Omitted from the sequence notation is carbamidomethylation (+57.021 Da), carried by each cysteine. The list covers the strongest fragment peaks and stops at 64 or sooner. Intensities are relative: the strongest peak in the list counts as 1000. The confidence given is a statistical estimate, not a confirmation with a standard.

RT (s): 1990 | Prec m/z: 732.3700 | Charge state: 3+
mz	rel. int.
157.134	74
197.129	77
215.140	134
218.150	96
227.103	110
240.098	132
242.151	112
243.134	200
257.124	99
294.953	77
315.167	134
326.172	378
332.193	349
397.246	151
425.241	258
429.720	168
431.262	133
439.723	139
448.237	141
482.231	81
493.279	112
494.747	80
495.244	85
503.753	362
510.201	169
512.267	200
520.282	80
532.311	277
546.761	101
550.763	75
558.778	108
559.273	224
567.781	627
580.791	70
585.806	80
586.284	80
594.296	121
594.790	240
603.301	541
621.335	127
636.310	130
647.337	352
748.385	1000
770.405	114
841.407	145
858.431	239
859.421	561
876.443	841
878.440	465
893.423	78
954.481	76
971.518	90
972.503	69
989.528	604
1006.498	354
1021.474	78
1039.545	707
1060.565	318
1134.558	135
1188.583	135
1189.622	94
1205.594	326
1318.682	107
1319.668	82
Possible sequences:
1) LELHQQEQQALQTDTVNAK selected as M+1 (fairly confident, 90%)
Modifications: none
Monoisotopic mass: 2193.1026 Da
Explained intensity: 72%
Organism: Homo sapiens
Measured neutral mass: 2194.088 Da (M+1 peak)
Stretches of unproven order: L1-E2, L3-H4, Q6-E7, A18-K19
Assignments:
748.385  y7
876.443  y8
567.781  b9++
989.528  y9
859.421  y8-NH3
603.301  b10++
878.440  b7
503.753  b8++
1006.498  b8
647.337  y6
332.193  y3
1205.594  b10
1060.565  y10
532.311  y5
594.790  b10-NH3++
858.431  y8-H2O
559.273  b9-NH3++
243.134  b2
429.720  y8-H2O++
439.723  b7++
1134.558  b9
315.167  y3-NH3
215.140  a2
431.262  y4
621.335  b5
594.296  b10-H2O++
242.151  int(LQ)
493.279  b4
558.778  b9-H2O++
1318.682  b11
257.124  int(QQ)
218.150  y2
971.518  y9-H2O
495.244  b8-NH3++
494.747  b8-H2O++
585.806  y11-H2O++
972.503  y9-NH3

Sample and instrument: The sample analysed here came from Homo sapiens. Digestion was done with trypsin. Note that fragmentation was by HCD.